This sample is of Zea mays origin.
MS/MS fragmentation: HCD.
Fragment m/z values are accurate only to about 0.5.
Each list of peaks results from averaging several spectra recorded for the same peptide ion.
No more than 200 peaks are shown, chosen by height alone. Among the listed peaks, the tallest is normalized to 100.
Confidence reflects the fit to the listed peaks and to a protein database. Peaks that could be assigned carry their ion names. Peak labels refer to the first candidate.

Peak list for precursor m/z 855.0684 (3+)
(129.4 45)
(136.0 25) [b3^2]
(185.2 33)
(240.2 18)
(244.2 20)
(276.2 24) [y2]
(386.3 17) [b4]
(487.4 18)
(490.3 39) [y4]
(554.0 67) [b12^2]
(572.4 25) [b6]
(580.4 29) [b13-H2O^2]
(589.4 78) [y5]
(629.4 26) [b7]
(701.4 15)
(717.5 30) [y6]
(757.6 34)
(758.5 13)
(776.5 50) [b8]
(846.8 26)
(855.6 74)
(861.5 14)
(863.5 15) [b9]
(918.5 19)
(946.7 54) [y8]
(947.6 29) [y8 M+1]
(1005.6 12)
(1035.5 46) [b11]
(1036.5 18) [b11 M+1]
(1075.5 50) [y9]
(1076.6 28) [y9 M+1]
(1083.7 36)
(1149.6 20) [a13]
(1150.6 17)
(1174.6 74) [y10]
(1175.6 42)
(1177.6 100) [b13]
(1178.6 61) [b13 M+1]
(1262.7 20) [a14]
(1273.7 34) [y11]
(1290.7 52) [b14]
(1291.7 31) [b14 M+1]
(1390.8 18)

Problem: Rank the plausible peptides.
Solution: RGGDGEGFSGDAALVVENDQVDVEK
ID confidence: 0.99
Close rivals: n/a

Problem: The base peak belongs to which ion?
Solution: m/z 1177.6: b13, the first 13 residues (RGGDGEGFSGDAA), charge 1+.